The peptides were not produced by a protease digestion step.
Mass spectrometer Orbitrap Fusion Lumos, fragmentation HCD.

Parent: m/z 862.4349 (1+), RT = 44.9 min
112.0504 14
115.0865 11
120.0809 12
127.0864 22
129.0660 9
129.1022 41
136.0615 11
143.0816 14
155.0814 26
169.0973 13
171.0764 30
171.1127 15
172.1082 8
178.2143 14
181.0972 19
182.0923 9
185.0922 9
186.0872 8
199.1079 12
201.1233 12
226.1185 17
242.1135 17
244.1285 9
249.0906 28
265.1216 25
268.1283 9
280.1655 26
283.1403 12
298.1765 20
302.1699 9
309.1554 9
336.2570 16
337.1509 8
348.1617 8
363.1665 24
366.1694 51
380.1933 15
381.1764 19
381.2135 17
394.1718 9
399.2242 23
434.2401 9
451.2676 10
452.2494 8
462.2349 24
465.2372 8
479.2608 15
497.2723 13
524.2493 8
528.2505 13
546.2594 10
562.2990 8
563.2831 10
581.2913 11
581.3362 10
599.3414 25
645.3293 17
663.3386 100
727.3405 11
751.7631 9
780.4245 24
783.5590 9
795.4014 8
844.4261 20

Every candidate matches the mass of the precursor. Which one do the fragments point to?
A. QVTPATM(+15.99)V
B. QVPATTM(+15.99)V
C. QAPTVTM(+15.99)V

(C)
The b and y ion matches total 3 for A, 3 for B and 5 for C.

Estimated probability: 99%
Ion assignments: y2 +M(+15.99)V at 265.12 | y3 +T at 366.17 | y4 +V at 465.24 | y6 +PT at 663.34 | b5 at 497.27 | y2-CH4SO at 201.12 | y3-CH4SO at 302.17 | y3-H2O at 348.16 | y6-CH4SO at 599.34 | y6-H2O at 645.33 | b4-H2O at 380.19 | b4-NH3 at 381.18 | b5-H2O at 479.26 | b6-NH3 at 581.29 | b7-H2O at 727.34 | a2 at 172.11 | precursor-H2O at 844.43 | internal PTV-H2O at 280.17 | internal PTV at 298.18 | internal PTVT at 399.22 | internal PTVTM(+15.99) at 546.26